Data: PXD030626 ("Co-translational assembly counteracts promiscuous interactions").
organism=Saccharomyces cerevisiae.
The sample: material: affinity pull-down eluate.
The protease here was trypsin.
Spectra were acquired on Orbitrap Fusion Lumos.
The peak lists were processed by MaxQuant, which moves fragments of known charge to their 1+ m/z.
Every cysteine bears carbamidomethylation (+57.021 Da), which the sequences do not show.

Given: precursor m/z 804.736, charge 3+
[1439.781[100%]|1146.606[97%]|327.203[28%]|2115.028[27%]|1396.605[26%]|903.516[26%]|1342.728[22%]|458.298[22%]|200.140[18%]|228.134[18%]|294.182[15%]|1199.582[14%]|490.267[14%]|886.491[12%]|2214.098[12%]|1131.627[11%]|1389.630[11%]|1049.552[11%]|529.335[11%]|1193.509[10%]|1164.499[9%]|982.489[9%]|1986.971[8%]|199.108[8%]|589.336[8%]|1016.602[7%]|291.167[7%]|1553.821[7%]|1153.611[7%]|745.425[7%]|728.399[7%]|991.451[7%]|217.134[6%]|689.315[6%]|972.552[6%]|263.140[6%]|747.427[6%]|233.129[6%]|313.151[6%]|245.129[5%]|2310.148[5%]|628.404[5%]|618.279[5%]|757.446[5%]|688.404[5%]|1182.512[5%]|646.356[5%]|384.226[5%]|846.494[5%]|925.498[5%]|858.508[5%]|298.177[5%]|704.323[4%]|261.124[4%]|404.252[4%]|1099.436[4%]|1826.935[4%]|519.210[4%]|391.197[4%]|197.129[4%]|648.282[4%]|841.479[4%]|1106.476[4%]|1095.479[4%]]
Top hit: TPVGACATSVESVDIGVETILSGK with a sodium ion in place of a proton (+21.982 Da); the site is not settled (confidence 0.90)
Protein: Fatty acid synthase subunit alpha (FAS2, P19097) | Residues: 1300-1323 | Species: Saccharomyces cerevisiae
Annotated peaks:
2115.028 → y21
1396.605 → b14
903.516 → y9
228.134 → int(VGA)
886.491 → y9-NH3
2214.098 → y22
1131.627 → y11
1164.499 → b12-H2O
1986.971 → y19
199.108 → b2
1016.602 → y10
291.167 → y3
747.427 → y7
1182.512 → b12
846.494 → y8
298.177 → b3
404.252 → y4
1826.935 → y18
1095.479 → b11